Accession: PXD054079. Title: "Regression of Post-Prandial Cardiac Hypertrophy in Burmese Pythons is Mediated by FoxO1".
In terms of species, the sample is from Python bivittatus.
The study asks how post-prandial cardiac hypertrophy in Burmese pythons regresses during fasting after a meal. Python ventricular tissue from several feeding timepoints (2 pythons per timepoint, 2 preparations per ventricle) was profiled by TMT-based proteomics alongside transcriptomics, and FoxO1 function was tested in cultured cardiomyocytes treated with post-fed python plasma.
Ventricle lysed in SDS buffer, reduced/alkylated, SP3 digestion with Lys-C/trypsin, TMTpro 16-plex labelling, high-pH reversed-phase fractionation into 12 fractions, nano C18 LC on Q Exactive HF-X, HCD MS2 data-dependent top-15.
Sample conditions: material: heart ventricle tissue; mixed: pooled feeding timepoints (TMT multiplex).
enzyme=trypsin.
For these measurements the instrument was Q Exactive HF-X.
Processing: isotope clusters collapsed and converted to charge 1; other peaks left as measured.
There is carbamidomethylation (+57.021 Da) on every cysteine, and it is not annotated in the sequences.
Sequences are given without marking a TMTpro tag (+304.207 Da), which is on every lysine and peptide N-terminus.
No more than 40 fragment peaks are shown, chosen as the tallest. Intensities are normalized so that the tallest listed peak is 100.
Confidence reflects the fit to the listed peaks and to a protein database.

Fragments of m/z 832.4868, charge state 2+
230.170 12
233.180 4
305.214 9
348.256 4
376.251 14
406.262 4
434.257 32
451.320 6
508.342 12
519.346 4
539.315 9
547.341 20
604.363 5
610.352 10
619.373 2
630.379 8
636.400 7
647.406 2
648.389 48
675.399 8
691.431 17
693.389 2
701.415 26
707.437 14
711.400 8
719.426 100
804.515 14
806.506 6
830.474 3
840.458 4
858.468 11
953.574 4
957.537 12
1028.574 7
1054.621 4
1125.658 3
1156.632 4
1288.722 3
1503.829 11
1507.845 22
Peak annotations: 305.214 cleaved tag | 348.256 a1 | 376.251 b1 | 451.320 y1 | 508.342 y2 | 539.315 b2 | 610.352 b3 | 619.373 y3-NH3 | 636.400 y3 | 693.389 b4-H2O | 707.437 y4 | 711.400 b4 | 806.506 y5 | 830.474 a5 | 840.458 b5-H2O | 858.468 b5 | 953.574 y6 | 957.537 b6 | 1028.574 b7 | 1054.621 y7 | 1125.658 y8 | 1156.632 b8 | 1288.722 y9
Peptide call: AYATFVAQGK
Certainty: 99%
Alternative assignments: n/a
Formula: C65[13C]14H124N14[15N]4O20
Monoisotopic mass: 1662.9590 Da
Error: +0.0 ppm
Cleavages seen: 9 of 9
Species: Python bivittatus
Measured neutral mass: 1662.959 Da
Order not fixed by the main ion series: none